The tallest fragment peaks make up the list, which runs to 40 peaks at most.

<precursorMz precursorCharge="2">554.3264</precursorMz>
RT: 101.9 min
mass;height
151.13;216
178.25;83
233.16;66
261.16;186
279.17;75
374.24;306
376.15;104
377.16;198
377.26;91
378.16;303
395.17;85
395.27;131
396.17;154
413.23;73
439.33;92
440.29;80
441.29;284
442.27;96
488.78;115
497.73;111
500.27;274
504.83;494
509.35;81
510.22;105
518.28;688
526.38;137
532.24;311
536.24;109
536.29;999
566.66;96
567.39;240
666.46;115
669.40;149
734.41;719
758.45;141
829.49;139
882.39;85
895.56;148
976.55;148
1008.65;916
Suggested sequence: IFIPSSIAFL, 0.99
Modified residues: none | Chemical formula: C56H86N10O13 | Calculated mass: 1106.6376 Da | Precursor mass error: +0.6 ppm | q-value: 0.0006 | Source protein: Estradiol 17-beta-dehydrogenase 11 (HSD17B11, Q8NBQ5) | Position in protein: 257-266 | Species: Homo sapiens | Order not fixed by the main ion series: I1-F2, P4-I7
Assignments: y2 (279.17); y7 (734.41); b2 (261.16); b3 (374.24); b7 (758.45); b8 (829.49); b9 (976.55); a2 (233.16)

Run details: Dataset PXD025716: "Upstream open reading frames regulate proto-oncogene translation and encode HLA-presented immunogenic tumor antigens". Source organism: Homo sapiens. Conditions of this sample: material: CD34-enriched hematopoietic progenitor cells from mobilized blood; clinical group: benign (no hematological malignancy); extract: HLA class I peptides (W6/32 immunoaffinity); method: nano-LC-MS/MS, Orbitrap Fusion Lumos, CID, positive. A protease was not used on the sample before the peptides were measured. Fragmentation used: CID.